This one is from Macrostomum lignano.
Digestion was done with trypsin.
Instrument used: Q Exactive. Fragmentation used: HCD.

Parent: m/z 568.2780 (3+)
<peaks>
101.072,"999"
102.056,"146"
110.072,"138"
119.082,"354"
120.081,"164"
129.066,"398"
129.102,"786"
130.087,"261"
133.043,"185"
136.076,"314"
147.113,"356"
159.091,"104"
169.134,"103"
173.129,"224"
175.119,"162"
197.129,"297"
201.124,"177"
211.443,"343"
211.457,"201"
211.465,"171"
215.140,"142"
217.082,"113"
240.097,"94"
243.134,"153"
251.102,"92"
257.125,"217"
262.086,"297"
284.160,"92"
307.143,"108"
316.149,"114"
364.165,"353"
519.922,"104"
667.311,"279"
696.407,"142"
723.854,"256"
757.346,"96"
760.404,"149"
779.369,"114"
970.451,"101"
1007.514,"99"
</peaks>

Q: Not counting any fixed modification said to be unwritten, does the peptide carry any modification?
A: Yes, it is modified: carbamidomethylation on C14.

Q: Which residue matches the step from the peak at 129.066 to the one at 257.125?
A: Between the peaks lies a gap of 128.059, matching glutamine (Q), for which the residue mass is 128.059.

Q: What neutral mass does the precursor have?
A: Taking the proton mass 1.00728 off the m/z and then multiplying by 3 gives 1701.812 Da.

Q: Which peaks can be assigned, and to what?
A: 147.113 y1 +K, 307.143 y2 +C[Carbamidomethyl], 364.165 y3 +G, 240.097 y4++ +D, 667.311 y11++, 723.854 y12++ +I, 129.066 b2 +GA, 257.125 b3 +Q, 129.102 y1-H2O, 130.087 y1-NH3, 779.369 y13-NH3++, 101.072 a2, 102.056 E immonium, 133.043 C(cam) immonium

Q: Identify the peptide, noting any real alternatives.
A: GAQIEQLREQADGC[Carbamidomethyl]K, probability 99%

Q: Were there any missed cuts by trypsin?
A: Missed sites: 1, after R8.

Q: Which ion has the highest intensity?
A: m/z 101.072 is a2: the first 2 residues (GA), charge 1+, minus CO.